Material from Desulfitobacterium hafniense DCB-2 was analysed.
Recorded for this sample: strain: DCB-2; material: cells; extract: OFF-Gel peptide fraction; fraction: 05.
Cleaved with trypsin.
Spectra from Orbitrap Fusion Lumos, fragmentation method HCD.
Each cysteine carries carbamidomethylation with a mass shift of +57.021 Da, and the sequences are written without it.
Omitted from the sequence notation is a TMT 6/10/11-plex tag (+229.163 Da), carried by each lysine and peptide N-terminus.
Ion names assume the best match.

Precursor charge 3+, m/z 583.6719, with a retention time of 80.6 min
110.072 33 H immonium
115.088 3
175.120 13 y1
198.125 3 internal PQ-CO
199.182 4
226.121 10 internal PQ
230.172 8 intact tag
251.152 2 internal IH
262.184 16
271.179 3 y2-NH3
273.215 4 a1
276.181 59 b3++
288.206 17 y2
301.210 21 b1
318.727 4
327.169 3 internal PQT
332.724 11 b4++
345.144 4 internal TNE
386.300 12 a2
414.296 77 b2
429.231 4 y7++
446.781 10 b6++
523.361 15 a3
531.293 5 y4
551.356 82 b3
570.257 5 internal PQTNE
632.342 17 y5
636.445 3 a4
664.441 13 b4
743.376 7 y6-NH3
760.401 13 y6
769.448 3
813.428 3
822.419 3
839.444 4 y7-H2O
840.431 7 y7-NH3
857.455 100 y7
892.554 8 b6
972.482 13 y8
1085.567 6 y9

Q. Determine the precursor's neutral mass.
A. Result 1747.994 Da; calc: (m/z − 1.00728) × 3.

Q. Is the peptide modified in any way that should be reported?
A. No modifications to list.

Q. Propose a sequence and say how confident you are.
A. {"AIHLIDPQTNEIR": "99%"}

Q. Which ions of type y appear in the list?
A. y1, y2, y4, y5, y6, y7, y8 and y9.

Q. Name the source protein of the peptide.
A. Hydrogen:quinone oxidoreductase (Dhaf_2742, B8FWF6), residues 501 to 513.

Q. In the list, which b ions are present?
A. b1, b2, b3, b4 and b6.

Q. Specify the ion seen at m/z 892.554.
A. For m/z 892.554, the assignment is b6: the first 6 residues (AIHLID), charge 1+.